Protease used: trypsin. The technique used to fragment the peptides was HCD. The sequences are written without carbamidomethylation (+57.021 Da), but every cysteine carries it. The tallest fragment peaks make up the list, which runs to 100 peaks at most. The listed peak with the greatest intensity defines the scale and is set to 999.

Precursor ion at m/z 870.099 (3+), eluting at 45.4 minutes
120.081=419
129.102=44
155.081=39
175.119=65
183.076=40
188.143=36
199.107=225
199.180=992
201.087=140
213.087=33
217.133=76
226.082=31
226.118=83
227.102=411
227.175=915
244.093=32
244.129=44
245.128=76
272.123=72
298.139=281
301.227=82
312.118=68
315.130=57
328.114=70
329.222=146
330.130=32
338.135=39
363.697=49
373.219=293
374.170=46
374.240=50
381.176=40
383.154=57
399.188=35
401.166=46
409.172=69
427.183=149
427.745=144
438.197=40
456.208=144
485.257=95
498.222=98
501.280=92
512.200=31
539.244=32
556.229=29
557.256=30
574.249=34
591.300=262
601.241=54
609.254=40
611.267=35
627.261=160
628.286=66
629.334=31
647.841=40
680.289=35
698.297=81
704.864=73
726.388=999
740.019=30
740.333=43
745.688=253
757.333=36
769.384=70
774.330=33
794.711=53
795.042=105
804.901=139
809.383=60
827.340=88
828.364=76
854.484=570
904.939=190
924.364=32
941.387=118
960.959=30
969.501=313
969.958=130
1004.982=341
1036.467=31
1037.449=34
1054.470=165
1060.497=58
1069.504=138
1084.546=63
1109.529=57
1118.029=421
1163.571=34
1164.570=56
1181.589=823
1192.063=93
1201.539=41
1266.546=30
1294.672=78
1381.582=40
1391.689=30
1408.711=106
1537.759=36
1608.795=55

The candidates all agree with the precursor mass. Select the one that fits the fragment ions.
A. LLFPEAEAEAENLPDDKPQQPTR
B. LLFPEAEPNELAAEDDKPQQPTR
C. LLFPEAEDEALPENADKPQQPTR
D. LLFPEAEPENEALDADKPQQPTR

Choice A (LLFPEAEAEAENLPDDKPQQPTR). The matched b and y ions number 27 for A, 17 for B, 16 for C and 16 for D.

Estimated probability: 99%
Peak annotations:
175.12 → y1
373.22 → y3
501.28 → y4
629.33 → y5
726.39 → y6
363.70 → y6++
854.48 → y7
427.75 → y7++
969.50 → y8
485.26 → y8++
1084.55 → y9
1181.59 → y10
591.30 → y10++
1294.67 → y11
647.84 → y11++
1408.71 → y12
704.86 → y12++
1537.76 → y13
769.38 → y13++
1608.80 → y14
804.90 → y14++
904.94 → y16++
1004.98 → y18++
1069.50 → y19++
1118.03 → y20++
745.69 → y20+++
794.71 → y21+++
227.18 → b2
374.24 → b3
1163.57 → y10-H2O
1164.57 → y10-NH3
1391.69 → y12-NH3
1060.50 → y19-H2O++
1109.53 → b20-H2O++
199.18 → a2
183.08 → internal EA-H2O
199.11 → internal PT
201.09 → internal EA
213.09 → internal PD
217.13 → internal FP-CO
226.08 → internal EN-H2O
226.12 → internal PQ
227.10 → internal PE
244.09 → internal EN
244.13 → internal DK
245.13 → internal FP
272.12 → internal AEA
298.14 → internal PEA
312.12 → internal EAE-H2O
315.13 → internal AEN
328.11 → internal PDD
330.13 → internal EAE
374.17 → internal FPE
401.17 → internal EAEA
427.18 → internal PEAE
456.21 → internal PDDK
498.22 → internal PEAEA
627.26 → internal PEAEAE
120.08 → immonium F
795.04 → y21+++ iso1